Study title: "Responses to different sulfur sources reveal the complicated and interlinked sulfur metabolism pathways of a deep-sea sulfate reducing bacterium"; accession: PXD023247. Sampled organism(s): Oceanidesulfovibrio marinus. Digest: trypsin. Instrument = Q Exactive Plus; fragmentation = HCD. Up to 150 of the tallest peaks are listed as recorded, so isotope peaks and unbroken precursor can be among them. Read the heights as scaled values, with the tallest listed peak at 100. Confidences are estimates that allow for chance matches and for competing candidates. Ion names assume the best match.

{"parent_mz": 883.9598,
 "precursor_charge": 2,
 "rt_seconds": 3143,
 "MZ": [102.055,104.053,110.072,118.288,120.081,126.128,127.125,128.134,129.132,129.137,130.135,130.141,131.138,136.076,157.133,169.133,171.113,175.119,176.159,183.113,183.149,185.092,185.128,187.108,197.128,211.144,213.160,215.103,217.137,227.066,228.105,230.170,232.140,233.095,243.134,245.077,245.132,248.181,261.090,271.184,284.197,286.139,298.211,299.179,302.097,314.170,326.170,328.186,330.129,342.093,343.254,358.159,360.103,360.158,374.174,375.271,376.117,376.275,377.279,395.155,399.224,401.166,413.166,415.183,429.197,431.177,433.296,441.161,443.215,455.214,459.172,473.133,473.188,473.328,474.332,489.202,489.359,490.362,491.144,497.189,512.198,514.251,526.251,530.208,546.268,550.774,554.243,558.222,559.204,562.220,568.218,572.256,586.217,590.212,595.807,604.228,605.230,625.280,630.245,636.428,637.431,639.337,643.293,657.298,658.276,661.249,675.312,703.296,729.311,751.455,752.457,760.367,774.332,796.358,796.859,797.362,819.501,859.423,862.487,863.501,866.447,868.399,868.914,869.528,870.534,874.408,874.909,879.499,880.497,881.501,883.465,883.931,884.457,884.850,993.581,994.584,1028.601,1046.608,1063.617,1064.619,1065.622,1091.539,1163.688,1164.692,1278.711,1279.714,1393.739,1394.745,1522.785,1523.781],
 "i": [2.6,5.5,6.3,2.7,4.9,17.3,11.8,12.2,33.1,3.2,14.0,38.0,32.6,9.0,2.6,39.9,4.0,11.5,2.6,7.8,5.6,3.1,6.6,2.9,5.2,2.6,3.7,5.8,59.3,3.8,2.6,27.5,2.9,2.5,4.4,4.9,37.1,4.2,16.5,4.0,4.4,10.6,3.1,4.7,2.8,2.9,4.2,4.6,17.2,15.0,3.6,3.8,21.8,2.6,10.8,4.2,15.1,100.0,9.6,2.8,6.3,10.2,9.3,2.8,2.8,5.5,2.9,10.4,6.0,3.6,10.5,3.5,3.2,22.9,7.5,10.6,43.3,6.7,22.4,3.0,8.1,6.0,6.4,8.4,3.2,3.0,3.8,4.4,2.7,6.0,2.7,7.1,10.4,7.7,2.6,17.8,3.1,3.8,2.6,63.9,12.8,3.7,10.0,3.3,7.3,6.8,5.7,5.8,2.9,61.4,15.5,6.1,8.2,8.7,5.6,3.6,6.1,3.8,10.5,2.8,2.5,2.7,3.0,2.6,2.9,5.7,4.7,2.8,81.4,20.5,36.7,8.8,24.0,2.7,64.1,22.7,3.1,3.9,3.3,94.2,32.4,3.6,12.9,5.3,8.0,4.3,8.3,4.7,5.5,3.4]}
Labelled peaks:
376.28 y1 +K[TMT6plex]
489.36 y2 +L
636.43 y3 +F
751.46 y4 +D
880.50 y5 +E
993.58 y6 +L
1064.62 y7 +A
1163.69 y8 +V
1278.71 y9 +D
1393.74 y10 +D
1522.79 y11 +E
245.13 b2 +LM
374.17 b3 +E
489.20 b4 +D
604.23 b5 +D
703.30 b6 +V
774.33 b7 +A
862.49 y5-H2O
1046.61 y7-H2O
586.22 b5-H2O
217.14 a2
157.13 internal AL-CO
171.11 internal VA
185.13 internal AL
187.11 internal DV-CO
215.10 internal DV
227.07 internal ED-H2O
233.10 internal ME-CO
243.13 internal LE
245.08 internal ED
261.09 internal ME
284.20 internal VAL
286.14 internal DVA
314.17 internal ALE
330.13 internal DDV
342.09 internal EDD-H2O
358.16 internal LED
360.10 internal EDD
376.12 internal MED
399.22 internal DVAL
401.17 internal DDVA
429.20 internal ALED
459.17 internal EDDV
491.14 internal MEDD
102.06 Imm-E
104.05 Imm-M
120.08 Imm-F
230.17 tag ion
126.13 reporter ion
127.13 reporter ion
128.13 reporter ion
129.13 reporter ion
129.14 reporter ion
130.14 reporter ion
130.14 reporter ion
131.14 reporter ion
377.28 y1 13C
490.36 y2 13C
605.23 b5 13C
637.43 y3 13C
752.46 y4 13C
881.50 y5 13C
994.58 y6 13C
1065.62 y7 13C
1164.69 y8 13C
1279.71 y9 13C
1394.75 y10 13C
1523.78 y11 13C
Top hit: LMEDDVALEDFLK[TMT6plex], 99%
Mods: a TMT 6/10/11-plex tag on K13 | Theoretical neutral mass: 1765.9011 Da | Backbone bonds with an ion: 11 of 12 | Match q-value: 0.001 | Protein match: OmpA-like domain-containing protein (DQK91_12675, A0A6P1ZG84) | Location: 205-217 | Taxon: Oceanidesulfovibrio marinus